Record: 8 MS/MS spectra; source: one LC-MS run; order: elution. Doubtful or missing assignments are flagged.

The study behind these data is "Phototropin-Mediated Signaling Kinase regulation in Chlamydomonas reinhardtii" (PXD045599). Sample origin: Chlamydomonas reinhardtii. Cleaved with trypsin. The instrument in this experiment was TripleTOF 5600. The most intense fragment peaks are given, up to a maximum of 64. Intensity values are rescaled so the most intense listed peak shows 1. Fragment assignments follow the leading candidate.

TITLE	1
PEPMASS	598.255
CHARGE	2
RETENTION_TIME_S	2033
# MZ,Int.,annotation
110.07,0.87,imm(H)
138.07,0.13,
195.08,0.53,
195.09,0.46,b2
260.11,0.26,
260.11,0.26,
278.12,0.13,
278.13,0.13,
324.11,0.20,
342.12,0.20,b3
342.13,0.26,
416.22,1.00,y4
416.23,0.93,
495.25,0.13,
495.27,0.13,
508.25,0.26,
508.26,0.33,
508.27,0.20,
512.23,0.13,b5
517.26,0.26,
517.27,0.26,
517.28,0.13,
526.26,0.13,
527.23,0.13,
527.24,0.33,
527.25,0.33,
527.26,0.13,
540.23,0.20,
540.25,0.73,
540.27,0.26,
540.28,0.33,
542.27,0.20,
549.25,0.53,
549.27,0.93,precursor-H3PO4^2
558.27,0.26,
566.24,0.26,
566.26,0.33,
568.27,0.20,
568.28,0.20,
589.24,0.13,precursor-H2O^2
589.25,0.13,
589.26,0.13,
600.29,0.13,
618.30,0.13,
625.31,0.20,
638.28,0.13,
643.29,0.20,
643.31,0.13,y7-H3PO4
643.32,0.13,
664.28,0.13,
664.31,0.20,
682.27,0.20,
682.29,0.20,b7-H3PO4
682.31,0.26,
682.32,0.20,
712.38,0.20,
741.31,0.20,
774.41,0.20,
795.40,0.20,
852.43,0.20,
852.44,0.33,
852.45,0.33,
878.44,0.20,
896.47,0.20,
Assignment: HGM[Oxidation]LGTS[Phospho]PSGR
Posterior probability: 0.85
Competing matches: HGM[Oxidation]LGT[Phospho]SPSGR, 0.15
Localization is not certain.
Chemical formula: C44H75N16O19PS

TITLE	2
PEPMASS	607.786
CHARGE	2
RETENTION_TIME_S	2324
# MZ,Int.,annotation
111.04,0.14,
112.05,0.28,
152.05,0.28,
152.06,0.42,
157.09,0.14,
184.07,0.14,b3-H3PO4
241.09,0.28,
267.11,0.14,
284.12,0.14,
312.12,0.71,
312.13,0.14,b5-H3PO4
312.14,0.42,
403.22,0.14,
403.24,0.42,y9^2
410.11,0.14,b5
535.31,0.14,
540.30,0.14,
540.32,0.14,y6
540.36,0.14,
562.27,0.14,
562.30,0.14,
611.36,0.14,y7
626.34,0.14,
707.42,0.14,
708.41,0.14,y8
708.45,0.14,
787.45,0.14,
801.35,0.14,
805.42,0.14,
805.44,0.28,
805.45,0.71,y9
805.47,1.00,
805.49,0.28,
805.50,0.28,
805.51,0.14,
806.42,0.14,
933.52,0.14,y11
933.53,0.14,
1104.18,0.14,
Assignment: S[Phospho]GGGAPPAPAGAPK
Posterior probability: 0.90
Competing matches: none close
Chemical formula: C49H80N15O19P

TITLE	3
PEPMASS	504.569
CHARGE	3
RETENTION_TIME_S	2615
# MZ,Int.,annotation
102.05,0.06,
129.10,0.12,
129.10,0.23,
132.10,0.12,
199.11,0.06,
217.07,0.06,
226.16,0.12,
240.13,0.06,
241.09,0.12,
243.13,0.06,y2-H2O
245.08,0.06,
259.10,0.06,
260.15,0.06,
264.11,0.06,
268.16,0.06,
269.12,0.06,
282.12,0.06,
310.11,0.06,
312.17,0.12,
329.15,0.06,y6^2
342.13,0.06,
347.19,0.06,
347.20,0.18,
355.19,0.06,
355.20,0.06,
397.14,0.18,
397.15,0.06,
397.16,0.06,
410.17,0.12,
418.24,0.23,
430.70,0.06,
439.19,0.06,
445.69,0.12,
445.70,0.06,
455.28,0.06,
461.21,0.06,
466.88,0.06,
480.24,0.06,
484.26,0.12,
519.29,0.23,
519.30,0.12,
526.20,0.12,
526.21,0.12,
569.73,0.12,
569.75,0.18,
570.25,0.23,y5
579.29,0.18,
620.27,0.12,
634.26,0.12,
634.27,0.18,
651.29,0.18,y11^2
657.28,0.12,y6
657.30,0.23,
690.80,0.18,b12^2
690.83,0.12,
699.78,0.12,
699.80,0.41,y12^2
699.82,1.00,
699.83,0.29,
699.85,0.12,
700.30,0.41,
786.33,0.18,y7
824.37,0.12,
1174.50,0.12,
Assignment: IPKEEEESGHDEL
Posterior probability: 0.99
Competing matches: none close
Chemical formula: C63H98N16O27

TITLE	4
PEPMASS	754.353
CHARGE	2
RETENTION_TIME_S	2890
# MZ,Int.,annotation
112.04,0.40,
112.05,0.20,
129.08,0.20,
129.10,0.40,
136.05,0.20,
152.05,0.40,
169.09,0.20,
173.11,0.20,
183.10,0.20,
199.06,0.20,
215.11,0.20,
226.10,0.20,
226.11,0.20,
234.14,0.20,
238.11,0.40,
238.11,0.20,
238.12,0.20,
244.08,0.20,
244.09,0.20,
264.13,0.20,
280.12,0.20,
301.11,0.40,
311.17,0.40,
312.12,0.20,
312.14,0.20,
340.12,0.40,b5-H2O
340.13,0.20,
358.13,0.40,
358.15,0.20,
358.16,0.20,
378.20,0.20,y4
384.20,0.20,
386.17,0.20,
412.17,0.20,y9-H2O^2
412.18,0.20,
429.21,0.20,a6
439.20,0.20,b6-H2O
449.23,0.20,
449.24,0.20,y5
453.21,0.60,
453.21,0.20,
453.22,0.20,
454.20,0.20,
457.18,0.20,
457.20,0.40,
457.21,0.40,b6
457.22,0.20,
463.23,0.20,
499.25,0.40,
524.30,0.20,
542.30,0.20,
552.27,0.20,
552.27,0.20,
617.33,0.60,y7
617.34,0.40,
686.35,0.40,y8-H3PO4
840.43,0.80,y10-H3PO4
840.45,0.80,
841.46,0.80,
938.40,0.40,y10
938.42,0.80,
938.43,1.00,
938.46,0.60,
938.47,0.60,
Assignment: GGGADVIPGS[Phospho]PAAGSSK
Posterior probability: 0.90
Competing matches: none close
Chemical formula: C59H99N18O26P

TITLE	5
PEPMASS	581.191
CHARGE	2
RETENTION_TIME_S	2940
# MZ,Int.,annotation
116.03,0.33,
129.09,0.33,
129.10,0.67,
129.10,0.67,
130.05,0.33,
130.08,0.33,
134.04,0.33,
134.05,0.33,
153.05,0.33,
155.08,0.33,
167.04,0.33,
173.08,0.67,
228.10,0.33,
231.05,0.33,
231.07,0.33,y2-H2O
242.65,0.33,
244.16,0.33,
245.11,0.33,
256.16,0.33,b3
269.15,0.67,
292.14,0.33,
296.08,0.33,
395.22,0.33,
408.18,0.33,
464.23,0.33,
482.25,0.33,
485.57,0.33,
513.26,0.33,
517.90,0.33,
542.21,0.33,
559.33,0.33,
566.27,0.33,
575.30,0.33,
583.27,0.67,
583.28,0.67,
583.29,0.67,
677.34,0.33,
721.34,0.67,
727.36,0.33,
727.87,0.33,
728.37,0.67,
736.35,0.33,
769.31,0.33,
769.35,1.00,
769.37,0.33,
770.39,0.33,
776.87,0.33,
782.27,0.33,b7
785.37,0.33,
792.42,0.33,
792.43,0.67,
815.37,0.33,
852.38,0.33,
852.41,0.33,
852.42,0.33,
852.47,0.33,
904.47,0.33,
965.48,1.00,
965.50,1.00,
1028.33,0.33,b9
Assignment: AALEDS[Phospho]DMDD
Posterior probability: 0.90
Competing matches: none close
Chemical formula: C41H65N10O25PS

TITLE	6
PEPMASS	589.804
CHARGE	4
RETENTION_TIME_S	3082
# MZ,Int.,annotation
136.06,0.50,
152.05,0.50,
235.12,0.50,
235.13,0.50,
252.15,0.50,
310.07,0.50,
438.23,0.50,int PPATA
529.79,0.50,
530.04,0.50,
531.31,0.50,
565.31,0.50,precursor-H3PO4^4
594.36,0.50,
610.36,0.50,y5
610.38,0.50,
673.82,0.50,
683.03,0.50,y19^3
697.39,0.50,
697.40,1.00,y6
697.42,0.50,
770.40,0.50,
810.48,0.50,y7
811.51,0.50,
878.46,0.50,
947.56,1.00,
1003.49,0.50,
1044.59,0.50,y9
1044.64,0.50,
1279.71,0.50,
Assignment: AAS[Phospho]PPATAPPHPHPHLSPLQPR
Posterior probability: 0.75
Competing matches: AASPPAT[Phospho]APPHPHPHLSPLQPR, 0.15
Localization is not certain.

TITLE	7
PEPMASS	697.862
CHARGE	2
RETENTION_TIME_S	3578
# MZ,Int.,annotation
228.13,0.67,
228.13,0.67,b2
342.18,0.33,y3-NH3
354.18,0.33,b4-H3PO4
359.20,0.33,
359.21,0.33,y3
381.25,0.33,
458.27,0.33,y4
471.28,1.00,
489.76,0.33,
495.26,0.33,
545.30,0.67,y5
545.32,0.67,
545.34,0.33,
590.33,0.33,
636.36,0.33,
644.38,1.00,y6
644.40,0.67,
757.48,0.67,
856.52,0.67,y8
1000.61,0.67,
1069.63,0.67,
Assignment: VQS[Phospho]GSVLVSVPSR
Posterior probability: 0.70
Competing matches: VQSGS[Phospho]VLVSVPSR, 0.25
Localization is not certain.

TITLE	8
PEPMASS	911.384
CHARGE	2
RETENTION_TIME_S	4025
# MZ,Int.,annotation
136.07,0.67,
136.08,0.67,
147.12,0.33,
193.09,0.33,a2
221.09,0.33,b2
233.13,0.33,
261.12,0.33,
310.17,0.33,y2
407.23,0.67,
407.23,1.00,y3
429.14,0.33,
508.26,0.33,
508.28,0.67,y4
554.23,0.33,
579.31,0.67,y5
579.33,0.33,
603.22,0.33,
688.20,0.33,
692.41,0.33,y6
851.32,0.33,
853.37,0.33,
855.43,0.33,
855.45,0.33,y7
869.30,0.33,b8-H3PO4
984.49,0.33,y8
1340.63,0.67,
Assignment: YGYGS[Phospho]DDEYIATPYK
Posterior probability: 0.95
Competing matches: none close
Chemical formula: C80H109N16O31P